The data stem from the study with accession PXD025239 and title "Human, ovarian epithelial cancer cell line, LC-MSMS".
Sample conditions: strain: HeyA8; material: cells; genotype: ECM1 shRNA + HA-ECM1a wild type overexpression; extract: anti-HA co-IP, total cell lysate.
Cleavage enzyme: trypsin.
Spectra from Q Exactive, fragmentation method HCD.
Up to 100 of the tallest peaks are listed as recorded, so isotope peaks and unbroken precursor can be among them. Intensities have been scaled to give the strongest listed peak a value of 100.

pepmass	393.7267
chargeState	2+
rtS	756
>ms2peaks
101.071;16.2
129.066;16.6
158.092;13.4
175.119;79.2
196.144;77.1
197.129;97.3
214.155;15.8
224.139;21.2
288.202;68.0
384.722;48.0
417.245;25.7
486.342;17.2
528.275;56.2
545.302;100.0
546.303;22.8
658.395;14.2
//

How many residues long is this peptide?
7 residues in total.

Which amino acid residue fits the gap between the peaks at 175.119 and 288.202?
The gap comes to 113.083. The residue that fits is leucine or isoleucine (L/I), residue mass 113.084.

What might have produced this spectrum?
#1 AGLQELR, confident, 98%

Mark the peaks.
175.119 = y1+ +R; 288.202 = y2+ +L; 417.245 = y3+ +E; 545.302 = y4+ +Q; 129.066 = b2+ +AG; 158.092 = y1-NH3+; 528.275 = y4-NH3+; 224.139 = b3-H2O+; 101.071 = a2+; 214.155 = a3+; 384.722 = precursor-H2O++; 546.303 = y4+ isotope

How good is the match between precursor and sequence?
The error is -0.9 ppm, given a calculated m/z of 393.7271.

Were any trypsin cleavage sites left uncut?
None present.

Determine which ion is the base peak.
The ion y4+ gives the peak at m/z 545.302; it corresponds to the last 4 residues (QELR), charge 1+.